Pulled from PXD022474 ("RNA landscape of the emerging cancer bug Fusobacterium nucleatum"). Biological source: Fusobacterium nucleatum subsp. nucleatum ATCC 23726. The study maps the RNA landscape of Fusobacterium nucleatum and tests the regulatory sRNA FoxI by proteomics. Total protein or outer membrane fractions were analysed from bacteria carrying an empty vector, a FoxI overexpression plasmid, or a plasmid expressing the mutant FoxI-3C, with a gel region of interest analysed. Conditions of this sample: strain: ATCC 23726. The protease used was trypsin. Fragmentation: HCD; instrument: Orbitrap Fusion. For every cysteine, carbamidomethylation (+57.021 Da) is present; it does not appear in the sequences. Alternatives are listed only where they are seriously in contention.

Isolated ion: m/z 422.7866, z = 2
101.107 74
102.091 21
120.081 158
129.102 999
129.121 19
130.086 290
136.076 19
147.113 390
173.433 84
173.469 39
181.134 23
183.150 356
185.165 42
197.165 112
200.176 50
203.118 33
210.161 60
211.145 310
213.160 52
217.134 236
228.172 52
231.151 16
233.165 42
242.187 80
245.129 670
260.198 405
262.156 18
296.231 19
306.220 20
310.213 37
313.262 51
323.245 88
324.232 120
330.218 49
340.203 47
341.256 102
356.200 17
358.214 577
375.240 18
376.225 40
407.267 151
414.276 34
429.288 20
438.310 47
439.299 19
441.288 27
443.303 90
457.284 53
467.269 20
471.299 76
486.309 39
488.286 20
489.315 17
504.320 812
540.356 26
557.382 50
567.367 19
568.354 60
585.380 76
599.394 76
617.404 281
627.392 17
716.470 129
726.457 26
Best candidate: KVLPFLK, probability 99%
PTMs: none | Formula: C43H73N9O8 | Theoretical neutral mass: 843.5582 Da | Bond coverage: 6 of 6 | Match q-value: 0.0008 | Source protein: Fructose-bisphosphate aldolase class 1 (fda, Q8RGH3) | Residues: 95-101 | Organism: Fusobacterium nucleatum | Order taken from the database: none
Assigned peaks:
101.107 74 a1
102.091 21 ?
120.081 158 F immonium
129.102 999 y1-18
129.121 19 ?
130.086 290 y1-17
136.076 19 ?
147.113 390 y1
173.433 84 ?
173.469 39 ?
181.134 23 ?
183.150 356 ?
185.165 42 internal VL-28
197.165 112 ?
200.176 50 a2
203.118 33 ?
210.161 60 b2-18
211.145 310 b2-17
213.160 52 internal VL
217.134 236 internal PF-28
228.172 52 b2
231.151 16 ?
233.165 42 ?
242.187 80 y2-18
245.129 670 internal PF
260.198 405 y2
262.156 18 ?
296.231 19 ?
306.220 20 ?
310.213 37 internal VLP
313.262 51 a3
323.245 88 b3-18
324.232 120 b3-17
330.218 49 ?
340.203 47 ?
341.256 102 b3
356.200 17 ?
358.214 577 internal LPF
375.240 18 ?
376.225 40 ?
407.267 151 y3
414.276 34 precursor-17(2+)
429.288 20 ?
438.310 47 b4
439.299 19 ?
441.288 27 ?
443.303 90 ?
457.284 53 internal VLPF
467.269 20 ?
471.299 76 internal LPFL
486.309 39 y4-18
488.286 20 ?
489.315 17 ?
504.320 812 y4
540.356 26 ?
557.382 50 a5
567.367 19 b5-18
568.354 60 b5-17
585.380 76 b5
599.394 76 ?
617.404 281 y5
627.392 17 ?
716.470 129 y6
726.457 26 ?